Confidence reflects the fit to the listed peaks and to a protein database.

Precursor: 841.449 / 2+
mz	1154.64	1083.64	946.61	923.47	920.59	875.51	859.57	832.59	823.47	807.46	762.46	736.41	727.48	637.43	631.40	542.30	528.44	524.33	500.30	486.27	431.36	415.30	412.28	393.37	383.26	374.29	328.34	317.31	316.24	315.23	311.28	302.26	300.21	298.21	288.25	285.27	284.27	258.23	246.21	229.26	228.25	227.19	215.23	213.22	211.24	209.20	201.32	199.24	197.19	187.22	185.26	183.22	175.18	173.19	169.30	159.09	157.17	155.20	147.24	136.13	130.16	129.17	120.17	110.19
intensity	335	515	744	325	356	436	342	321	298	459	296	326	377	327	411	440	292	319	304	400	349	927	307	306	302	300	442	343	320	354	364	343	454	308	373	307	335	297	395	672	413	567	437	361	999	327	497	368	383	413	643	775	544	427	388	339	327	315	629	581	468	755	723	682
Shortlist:
1. LDADIAHALMSINAVK	99%
PTMs: none | Elemental formula: C73H124N20O23S | Share of listed intensity explained: 36% | Bond coverage: 13 of 15 | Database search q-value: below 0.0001 | Precursor neutral mass: 1680.883 Da | Order not shown by the fragments: L1-D2, S11-I12
Peak assignments: 147.24 is y_1, 246.21 is y_2, 317.31 is y_3, 431.36 is y_4, 631.40 is y_6, 762.46 is y_7, 875.51 is y_8, 946.61 is y_9, 1083.64 is y_10, 1154.64 is y_11, 727.48 is y_14^2, 229.26 is b_2, 300.21 is b_3, 415.30 is b_4, 528.44 is b_5, 736.41 is b_7, 807.46 is b_8, 920.59 is b_9, 129.17 is y_1-H2O, 832.59 is prec-H2O^2, 110.19 is imm. H

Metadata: The specimen is from Salmonella phage SPN3US. Experimental condition: material: cells; medium: M9CA medium with glucose. Protease for the digest: trypsin. MS used: Orbitrap Fusion Lumos. Fragment masses are of low resolution, good to about 0.5 m/z.